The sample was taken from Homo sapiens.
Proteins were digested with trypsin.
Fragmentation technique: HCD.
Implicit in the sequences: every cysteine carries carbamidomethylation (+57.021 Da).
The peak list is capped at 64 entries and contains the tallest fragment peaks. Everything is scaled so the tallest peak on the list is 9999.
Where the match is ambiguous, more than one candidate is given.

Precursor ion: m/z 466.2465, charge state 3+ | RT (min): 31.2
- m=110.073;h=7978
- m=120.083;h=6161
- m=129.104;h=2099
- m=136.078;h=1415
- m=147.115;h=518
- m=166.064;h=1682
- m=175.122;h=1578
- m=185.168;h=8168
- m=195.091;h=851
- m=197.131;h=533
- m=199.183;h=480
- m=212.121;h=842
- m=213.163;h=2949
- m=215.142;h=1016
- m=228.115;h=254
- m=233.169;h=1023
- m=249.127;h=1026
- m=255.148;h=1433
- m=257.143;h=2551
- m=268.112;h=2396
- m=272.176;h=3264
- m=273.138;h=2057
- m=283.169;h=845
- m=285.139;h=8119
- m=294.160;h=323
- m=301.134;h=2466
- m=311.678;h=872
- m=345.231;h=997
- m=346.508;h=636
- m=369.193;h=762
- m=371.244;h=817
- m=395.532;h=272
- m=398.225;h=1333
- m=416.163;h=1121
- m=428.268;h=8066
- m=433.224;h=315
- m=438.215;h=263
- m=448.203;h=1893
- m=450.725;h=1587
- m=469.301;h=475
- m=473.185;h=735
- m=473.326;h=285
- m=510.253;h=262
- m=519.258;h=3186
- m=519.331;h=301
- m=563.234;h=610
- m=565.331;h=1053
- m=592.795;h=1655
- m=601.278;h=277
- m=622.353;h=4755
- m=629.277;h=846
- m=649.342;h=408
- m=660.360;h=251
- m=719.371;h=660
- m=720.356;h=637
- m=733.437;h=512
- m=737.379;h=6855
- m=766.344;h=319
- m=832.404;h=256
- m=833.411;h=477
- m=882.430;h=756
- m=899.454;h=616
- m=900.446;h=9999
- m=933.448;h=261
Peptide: VLFHYN(deam)GHGVPR
Confidence: 99%
Elemental formula: C65H93N19O16; From protein: Regulatory-associated protein of mTOR (RPTOR, Q8N122); Taxon: Homo sapiens; Observed mass: 1395.718 Da; Residues the ladder does not order: none
Fragment ions: 110.073 is Imm-H | 120.083 is Imm-F | 136.078 is Imm-Y | 175.122 is y1 | 185.168 is a2 | 195.091 is internal-GH | 197.131 is internal-VP | 213.163 is b2 | 255.148 is y2-NH3 | 257.143 is internal-FH-CO | 272.176 is y2 | 273.138 is internal-HY-CO | 283.169 is y5²⁺ | 285.139 is internal-FH | 294.160 is internal-HGV | 301.134 is internal-HY | 311.678 is y6²⁺ | 346.508 is y9³⁺ | 369.193 is y7²⁺ | 371.244 is y3 | 395.532 is y10³⁺ | 398.225 is internal-LFH | 416.163 is internal-HYN(deam) | 428.268 is y4 | 433.224 is y11³⁺ | 448.203 is internal-FHY | 450.725 is y8²⁺ | 473.185 is internal-HYN(deam)G | 519.258 is y9²⁺ | 563.234 is internal-FHYN(deam) | 565.331 is y5 | 592.795 is y10²⁺ | 622.353 is y6 | 649.342 is y11²⁺ | 660.360 is b5 | 720.356 is y7-NH3 | 737.379 is y7 | 832.404 is b7 | 900.446 is y8